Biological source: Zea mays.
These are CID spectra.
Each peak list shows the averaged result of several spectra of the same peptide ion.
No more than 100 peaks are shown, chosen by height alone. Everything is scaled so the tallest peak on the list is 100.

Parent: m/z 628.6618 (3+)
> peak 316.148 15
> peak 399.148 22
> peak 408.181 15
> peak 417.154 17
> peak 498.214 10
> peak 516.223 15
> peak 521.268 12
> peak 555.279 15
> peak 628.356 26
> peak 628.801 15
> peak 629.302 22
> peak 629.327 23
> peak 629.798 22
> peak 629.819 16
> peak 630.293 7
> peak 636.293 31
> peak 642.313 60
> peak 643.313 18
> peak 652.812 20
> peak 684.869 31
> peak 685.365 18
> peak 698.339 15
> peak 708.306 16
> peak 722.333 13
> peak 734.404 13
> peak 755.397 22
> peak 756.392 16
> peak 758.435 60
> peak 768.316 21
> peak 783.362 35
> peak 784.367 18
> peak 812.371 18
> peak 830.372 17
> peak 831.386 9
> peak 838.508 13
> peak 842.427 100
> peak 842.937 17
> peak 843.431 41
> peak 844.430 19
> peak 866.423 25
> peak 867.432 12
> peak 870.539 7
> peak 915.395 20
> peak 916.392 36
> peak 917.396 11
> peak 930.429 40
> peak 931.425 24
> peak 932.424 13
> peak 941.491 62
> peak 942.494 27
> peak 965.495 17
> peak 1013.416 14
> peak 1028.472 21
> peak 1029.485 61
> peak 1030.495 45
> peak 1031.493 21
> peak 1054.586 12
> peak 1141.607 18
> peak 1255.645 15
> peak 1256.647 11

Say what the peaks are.
  555.279 y5
  642.313 y6 +S
  755.397 y7 +I
  842.427 y8 +S
  941.491 y9 +V
  1054.586 y10 +L
  1141.607 y11 +S
  1255.645 y12 +N
  684.869 y13++ +I
  734.404 y14++ +V
  417.154 b4
  516.223 b5 +V
  830.372 b8 +INS
  399.148 b4-H2O
  498.214 b5-H2O
  812.371 b8-H2O
  316.148 internal DTV
  643.313 y6 M+1
  685.365 y13++ M+1
  756.392 y7 M+1
  831.386 b8 M+1
  843.431 y8 M+1
  844.430 y8 M+2
  942.494 y9 M+1
  1256.647 y12 M+1

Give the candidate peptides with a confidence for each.
* AEDTVINSLVSISVDGHK (99%)

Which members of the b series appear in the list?
b4, b5 and b8.

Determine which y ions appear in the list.
y5, y6, y7, y8, y9, y10, y11, y12, y13 and y14.